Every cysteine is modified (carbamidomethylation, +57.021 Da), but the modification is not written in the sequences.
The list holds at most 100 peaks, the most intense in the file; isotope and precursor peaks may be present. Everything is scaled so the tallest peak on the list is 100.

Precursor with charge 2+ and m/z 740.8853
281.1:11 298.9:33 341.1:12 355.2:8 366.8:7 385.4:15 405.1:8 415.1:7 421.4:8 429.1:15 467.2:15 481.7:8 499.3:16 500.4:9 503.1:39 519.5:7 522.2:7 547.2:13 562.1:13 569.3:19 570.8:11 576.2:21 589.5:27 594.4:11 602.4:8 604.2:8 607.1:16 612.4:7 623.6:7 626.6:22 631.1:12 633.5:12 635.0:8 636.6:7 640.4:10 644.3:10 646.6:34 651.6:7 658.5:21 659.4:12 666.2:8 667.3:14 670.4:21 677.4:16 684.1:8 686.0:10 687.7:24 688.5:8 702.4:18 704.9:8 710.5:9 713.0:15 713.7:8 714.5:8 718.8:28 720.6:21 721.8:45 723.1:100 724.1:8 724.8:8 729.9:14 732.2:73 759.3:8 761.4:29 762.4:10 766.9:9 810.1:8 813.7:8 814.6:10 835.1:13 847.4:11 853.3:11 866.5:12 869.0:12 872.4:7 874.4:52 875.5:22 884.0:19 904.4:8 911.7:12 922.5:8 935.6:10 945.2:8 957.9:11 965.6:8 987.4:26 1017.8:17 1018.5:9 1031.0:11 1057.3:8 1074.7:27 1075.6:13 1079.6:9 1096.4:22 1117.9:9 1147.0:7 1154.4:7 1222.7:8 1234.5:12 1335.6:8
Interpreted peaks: 385.4 is y3, 499.3 is y4, 607.1 is b6, 646.6 is y5, 702.4 is b7-H2O, 732.2 is p-H2O++, 761.4 is y6, 762.4 is y6 isotope, 874.4 is y7, 875.5 is y7 isotope, 987.4 is y8, 1074.7 is y9, 1075.6 is y9 isotope, 1096.4 is b10
Plausible peptides:
* MGFASLIDFNPIR - 99%
PTMs: none | Elemental formula: C68H105N17O18S | Backbone bonds with an ion: 7 of 12 | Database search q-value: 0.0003 | Source protein: Galactokinase (KP509_07G078400, A0A8T2UGK8) | Position in protein: 222-234 | Protein's organism: Ceratopteris richardii | Observed mass: 1479.756 Da | Residues whose order the peaks leave open: M1-A4, P11-R13

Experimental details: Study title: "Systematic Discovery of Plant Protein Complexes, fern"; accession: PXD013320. Taxonomy: Ceratopteris richardii. The sample: run type: fraction series; material: frond extract; extract: native extract, size exclusion chromatography. Digested with trypsin. Spectra from Orbitrap Fusion. Fragment m/z values are accurate only to about 0.5.